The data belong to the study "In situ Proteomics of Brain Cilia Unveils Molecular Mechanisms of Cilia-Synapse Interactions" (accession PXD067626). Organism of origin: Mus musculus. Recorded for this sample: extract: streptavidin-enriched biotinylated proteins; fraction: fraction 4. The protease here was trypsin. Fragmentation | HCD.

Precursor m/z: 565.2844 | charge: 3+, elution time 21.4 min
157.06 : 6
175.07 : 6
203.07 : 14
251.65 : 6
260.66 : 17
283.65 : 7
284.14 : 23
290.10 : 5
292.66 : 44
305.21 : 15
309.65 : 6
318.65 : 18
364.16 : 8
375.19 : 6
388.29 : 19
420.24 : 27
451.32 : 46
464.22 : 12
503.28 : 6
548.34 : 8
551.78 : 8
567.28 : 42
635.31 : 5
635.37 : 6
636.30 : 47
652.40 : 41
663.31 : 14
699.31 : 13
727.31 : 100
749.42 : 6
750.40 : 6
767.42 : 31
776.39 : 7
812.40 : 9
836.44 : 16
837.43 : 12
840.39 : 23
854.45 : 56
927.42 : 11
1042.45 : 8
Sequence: (tmtpro)-DM(ox)C(cam)LSDSNK(tmtpro)
Match confidence: very strong
Chemical formula: C56[13C]14H118N14[15N]4O25S2
Precursor error: +0.3 ppm
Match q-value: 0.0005
Protein's organism: Mus musculus
Precursor neutral mass: 1692.831 Da
Stretches of unproven order: S7-N8
Interpreted peaks: 175.07 int SD-CO, 203.07 int SD, 290.10 int SDS, 305.21 cleaved tag, 420.24 b1, 451.32 y1, 503.28 b2-CH4SO, 548.34 y2-NH3, 567.28 b2, 635.37 y3-NH3, 652.40 y3, 663.31 b3-CH4SO, 699.31 a3, 727.31 b3, 749.42 y4-H2O, 750.40 y4-NH3, 767.42 y4, 776.39 b4-CH4SO, 812.40 a4, 836.44 y5-H2O, 837.43 y5-NH3, 840.39 b4, 854.45 y5, 927.42 b5, 1042.45 b6